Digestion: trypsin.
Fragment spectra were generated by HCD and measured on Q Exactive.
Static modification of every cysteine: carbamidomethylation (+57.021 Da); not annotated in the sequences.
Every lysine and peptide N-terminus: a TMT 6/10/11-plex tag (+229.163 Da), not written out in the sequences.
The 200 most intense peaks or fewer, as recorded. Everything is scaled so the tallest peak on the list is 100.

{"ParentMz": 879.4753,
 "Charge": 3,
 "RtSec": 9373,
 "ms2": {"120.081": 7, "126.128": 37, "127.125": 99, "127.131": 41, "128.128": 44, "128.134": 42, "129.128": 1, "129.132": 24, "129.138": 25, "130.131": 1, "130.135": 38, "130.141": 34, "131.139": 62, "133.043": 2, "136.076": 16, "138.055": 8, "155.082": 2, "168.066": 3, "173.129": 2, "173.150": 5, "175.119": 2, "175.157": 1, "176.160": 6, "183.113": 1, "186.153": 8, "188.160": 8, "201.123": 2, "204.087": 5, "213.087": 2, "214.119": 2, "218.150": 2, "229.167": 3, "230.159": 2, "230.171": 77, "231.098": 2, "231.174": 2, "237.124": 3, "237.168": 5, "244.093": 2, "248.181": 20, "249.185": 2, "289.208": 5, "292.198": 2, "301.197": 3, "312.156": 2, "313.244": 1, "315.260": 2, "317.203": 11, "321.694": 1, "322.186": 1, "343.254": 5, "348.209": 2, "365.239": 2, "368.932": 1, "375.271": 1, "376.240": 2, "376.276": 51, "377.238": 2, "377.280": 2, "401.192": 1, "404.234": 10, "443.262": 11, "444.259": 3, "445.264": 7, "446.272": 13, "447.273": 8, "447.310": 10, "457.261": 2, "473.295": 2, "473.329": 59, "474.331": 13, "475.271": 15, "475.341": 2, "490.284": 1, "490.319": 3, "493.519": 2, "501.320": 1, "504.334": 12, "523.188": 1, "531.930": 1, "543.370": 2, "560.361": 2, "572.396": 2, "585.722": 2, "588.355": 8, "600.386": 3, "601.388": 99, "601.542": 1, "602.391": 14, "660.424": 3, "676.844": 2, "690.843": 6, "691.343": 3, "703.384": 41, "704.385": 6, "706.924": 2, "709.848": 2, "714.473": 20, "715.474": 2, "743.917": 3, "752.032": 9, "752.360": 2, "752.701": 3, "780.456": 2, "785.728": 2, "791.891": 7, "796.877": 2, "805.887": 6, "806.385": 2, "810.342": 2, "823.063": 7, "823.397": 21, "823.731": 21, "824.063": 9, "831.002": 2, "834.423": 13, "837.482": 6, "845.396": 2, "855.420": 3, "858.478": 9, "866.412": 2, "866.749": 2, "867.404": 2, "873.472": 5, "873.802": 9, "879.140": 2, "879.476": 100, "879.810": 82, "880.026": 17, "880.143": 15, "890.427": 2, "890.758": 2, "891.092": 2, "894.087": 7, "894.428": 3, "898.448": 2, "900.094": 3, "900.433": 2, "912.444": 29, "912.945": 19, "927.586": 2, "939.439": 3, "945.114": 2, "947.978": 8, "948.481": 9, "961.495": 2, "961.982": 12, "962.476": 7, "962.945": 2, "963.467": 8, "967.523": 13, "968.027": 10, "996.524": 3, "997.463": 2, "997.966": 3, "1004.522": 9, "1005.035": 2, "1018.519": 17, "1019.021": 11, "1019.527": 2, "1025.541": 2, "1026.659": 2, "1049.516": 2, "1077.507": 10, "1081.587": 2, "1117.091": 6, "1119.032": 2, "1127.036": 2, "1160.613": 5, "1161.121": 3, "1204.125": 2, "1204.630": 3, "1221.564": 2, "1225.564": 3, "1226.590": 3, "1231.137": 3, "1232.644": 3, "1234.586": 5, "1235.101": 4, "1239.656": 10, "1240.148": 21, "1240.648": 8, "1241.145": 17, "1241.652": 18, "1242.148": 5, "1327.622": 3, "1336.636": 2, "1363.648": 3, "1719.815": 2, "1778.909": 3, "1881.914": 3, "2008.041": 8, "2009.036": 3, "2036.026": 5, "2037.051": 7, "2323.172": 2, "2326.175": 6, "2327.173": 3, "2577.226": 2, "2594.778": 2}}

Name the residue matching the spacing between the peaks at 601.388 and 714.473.
It works out to 113.085, which fits leucine or isoleucine (L/I) (residue mass 113.084).

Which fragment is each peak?
376.276 [y_1] | 447.310 [y_2] | 504.334 [y_3] | 601.388 [y_4] | 301.197 [y_4++] | 714.473 [y_5] | 927.586 [y_7] | 1026.659 [y_8] | 706.924 [y_11++] | 780.456 [y_12++] | 837.482 [y_13++] | 967.523 [y_15++] | 1081.587 [y_17++] | 1117.091 [y_18++] | 1160.613 [y_19++] | 317.203 [b_1] | 404.234 [b_2] | 475.271 [b_3] | 588.355 [b_4] | 703.384 [b_5] | 834.423 [b_6] | 963.467 [b_7] | 1077.507 [b_8] | 690.843 [b_10++] | 805.887 [b_12++] | 855.420 [b_13++] | 912.444 [b_14++] | 961.982 [b_15++] | 2036.026 [b_16] | 1018.519 [b_16++] | 457.261 [b_3-H2O] | 1363.648 [b_10-NH3] | 796.877 [b_12-H2O++] | 289.208 [a_1] | 376.240 [a_2] | 560.361 [a_4] | 1049.516 [a_8] | 2008.041 [a_16] | 873.472 [parent-H2O+++] | 873.802 [parent-NH3+++] | 879.476 [parent+++] | 155.082 [PG internal] | 213.087 [TE-H2O internal] | 214.119 [VN internal] | 231.098 [TE internal] | 244.093 [EN internal] | 120.081 [immonium F] | 230.171 [intact tag] | 126.128 [reporter] | 127.125 [reporter] | 127.131 [reporter] | 128.128 [reporter] | 128.134 [reporter] | 129.128 [reporter] | 129.132 [reporter] | 129.138 [reporter] | 130.131 [reporter] | 130.135 [reporter] | 130.141 [reporter] | 131.139 [reporter] | 231.174 [intact tag iso1] | 377.280 [y_1 iso1] | 602.391 [y_4 iso1] | 691.343 [b_10++ iso1] | 704.385 [b_5 iso1] | 715.474 [y_5 iso1] | 806.385 [b_12++ iso1] | 879.810 [parent+++ iso1] | 880.143 [parent+++ iso2] | 912.945 [b_14++ iso1] | 962.476 [b_15++ iso1] | 968.027 [y_15++ iso1] | 1019.021 [b_16++ iso1] | 1019.527 [b_16++ iso2] | 1161.121 [y_19++ iso1] | 2009.036 [a_16 iso1]

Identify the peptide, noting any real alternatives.
#1 SSALDMENFRTEVNVLPGAK, probability 0.99

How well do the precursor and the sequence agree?
The m/z calculates to 879.4755, so the error is -0.2 ppm.